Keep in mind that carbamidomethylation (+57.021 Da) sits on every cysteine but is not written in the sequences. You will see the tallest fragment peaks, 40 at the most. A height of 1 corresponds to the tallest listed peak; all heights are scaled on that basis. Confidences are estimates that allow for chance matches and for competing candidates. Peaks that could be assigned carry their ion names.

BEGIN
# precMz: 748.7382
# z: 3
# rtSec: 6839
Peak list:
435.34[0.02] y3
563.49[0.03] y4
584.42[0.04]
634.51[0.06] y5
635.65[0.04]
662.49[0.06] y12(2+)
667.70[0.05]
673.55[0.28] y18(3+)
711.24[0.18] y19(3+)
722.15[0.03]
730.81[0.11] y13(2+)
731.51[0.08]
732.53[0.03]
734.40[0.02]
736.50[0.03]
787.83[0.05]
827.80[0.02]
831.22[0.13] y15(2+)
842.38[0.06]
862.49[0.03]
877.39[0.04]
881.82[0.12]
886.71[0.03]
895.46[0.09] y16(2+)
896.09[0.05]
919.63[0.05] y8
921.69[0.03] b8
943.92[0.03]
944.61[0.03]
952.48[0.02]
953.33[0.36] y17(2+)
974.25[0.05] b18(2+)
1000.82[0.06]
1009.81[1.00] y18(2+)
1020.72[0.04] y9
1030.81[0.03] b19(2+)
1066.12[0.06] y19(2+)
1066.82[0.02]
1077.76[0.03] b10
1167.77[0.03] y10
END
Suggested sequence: ILLDESIHGVFTGLDAQHLR[Label:13C(6)15N(4)]
Conf.: firm
Cleavages seen: 15 of 19
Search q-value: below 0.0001
Protein's organism: Staphylococcus aureus

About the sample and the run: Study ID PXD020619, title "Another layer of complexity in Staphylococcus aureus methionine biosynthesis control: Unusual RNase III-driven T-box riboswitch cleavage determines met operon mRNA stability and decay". Derived from Staphylococcus aureus subsp. aureus str. Newman. enzyme=trypsin. Spectra were acquired by CID fragmentation. Fragments were measured at unit resolution, so match them within 0.5 m/z.